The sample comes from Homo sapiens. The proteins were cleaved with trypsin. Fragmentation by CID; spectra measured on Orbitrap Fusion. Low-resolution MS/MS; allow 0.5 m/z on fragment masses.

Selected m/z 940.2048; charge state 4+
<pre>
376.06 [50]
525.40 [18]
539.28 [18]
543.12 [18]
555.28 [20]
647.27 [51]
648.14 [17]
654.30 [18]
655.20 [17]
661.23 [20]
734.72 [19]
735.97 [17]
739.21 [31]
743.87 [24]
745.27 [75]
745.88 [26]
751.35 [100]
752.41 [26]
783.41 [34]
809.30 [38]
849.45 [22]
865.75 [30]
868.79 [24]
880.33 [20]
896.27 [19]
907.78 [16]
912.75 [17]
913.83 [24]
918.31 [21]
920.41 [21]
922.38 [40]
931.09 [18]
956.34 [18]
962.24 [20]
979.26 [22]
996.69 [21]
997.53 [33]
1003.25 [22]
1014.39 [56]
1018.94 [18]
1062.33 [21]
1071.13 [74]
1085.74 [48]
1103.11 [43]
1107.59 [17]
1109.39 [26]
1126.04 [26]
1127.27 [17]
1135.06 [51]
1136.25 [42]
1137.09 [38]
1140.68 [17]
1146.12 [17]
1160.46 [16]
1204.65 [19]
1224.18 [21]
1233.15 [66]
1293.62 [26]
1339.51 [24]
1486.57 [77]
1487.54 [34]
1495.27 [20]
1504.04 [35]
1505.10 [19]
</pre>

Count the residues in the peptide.
The peptide has 29 residues.

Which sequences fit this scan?
(tmt)-SIDDTSNFDDFPESDILQPVPNTTEPDYK(tmt)
Estimated probability: 0.99

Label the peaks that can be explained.
376.06  y1 or y4 2+
539.28  y2
647.27  y9 2+
654.30  y3
743.87  b11 2+
745.27  y11 2+
751.35  y4
752.41  y4 isotope
809.30  y12 2+
880.33  y5
922.38  y14 2+
1014.39  b16 2+
1071.13  b17 2+
1109.39  b8
1126.04  b18-H2O 2+
1135.06  b18 2+
1224.18  b20-H2O 2+
1233.15  b20 2+
1293.62  y9
1339.51  b10
1486.57  b11
1487.54  b11 isotope
1495.27  b25-H2O 2+
1504.04  b25 2+

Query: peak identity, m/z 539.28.
m/z 539.28: y2, the last 2 residues (YK), charge 1+.

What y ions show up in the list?
y2, y3, y4, y5, y9, y11, y12 and y14.